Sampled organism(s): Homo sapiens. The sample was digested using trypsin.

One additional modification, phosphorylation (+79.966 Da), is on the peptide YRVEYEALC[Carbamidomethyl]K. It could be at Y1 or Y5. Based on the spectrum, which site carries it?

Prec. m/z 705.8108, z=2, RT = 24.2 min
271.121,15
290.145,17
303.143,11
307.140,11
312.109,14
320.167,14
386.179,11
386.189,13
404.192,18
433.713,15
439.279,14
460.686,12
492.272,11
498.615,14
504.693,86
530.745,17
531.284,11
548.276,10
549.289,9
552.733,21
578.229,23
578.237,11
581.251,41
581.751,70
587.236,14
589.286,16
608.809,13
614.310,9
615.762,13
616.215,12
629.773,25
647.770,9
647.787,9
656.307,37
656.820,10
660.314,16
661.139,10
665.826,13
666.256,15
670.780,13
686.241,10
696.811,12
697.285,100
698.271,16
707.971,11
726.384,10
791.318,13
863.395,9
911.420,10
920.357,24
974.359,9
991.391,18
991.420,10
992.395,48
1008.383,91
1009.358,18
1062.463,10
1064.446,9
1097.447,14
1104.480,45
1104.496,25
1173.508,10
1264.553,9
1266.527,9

ion(s): b2 at 320.167, b4 at 548.276 and y7 at 992.395 | fits: Y5 | does not fit: Y1. The modification resides on Y5; written in full, YRVEY[Phospho]EALC[Carbamidomethyl]K.

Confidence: confident
Ion assignments:
303.143 → b2-NH3
307.140 → y2
320.167 → b2
460.686 → b6++
548.276 → b4
552.733 → b8++
615.762 → y9-NH3++
656.820 → parent-H3PO4++
696.811 → parent-H2O++
697.285 → parent-NH3++
791.318 → b5
920.357 → b6
974.359 → b7-NH3
991.391 → b7
992.395 → y7
1104.480 → b8